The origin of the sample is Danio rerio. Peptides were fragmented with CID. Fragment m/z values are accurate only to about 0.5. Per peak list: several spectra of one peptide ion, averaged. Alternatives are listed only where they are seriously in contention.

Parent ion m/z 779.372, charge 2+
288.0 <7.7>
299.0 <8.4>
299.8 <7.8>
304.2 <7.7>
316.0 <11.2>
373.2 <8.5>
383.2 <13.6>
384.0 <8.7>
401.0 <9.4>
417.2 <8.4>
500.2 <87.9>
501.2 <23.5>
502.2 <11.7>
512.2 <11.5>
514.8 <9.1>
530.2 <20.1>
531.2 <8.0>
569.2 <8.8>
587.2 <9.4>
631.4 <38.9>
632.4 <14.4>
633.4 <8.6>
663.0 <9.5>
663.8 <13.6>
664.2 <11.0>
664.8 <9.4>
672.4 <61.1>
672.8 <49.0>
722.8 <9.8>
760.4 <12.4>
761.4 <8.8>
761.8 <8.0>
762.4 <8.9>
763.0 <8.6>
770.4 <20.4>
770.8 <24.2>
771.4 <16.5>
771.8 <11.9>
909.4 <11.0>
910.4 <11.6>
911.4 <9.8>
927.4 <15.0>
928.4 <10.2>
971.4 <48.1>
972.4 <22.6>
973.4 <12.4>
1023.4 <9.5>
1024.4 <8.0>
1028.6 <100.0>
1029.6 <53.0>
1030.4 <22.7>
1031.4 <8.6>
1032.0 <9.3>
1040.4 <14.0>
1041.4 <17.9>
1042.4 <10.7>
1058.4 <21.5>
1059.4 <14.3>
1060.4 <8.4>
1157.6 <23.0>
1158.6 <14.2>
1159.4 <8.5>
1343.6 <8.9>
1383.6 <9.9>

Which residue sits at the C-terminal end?
R, arginine.

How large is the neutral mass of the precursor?
From (m/z − 1.00728) × 2 we get 1556.729 Da.

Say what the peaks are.
304.2 y2
500.2 y4
631.4 y5
760.4 y6
971.4 y8
1028.6 y9
514.8 y9++
1157.6 y10
1343.6 y11
672.4 y11++
722.8 y12++
401.0 b3
530.2 b4
587.2 b5
927.4 b8
1058.4 b9
1383.6 b12
383.2 b3-H2O
512.2 b4-H2O
569.2 b5-H2O
909.4 b8-H2O
910.4 b8-NH3
1040.4 b9-H2O
1041.4 b9-NH3
373.2 a3
770.4 precursor-H2O++
501.2 y4 13C
531.2 b4 13C
632.4 y5 13C
928.4 b8 13C
972.4 y8 13C
1029.6 y9 13C
1042.4 b9-NH3 13C
1059.4 b9 13C
1158.6 y10 13C

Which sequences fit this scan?
ITWEGPNEMPVER
Confidence in the match: confident

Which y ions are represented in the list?
y2, y4, y5, y6, y8, y9, y10, y11 and y12.

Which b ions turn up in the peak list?
b3, b4, b5, b8, b9 and b12.

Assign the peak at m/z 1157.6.
m/z 1157.6 is assigned as y10, that is, the last 10 residues (EGPNEMPVER), charge 1+.

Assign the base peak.
Peak m/z 1028.6 -> y9: the last 9 residues (GPNEMPVER), charge 1+.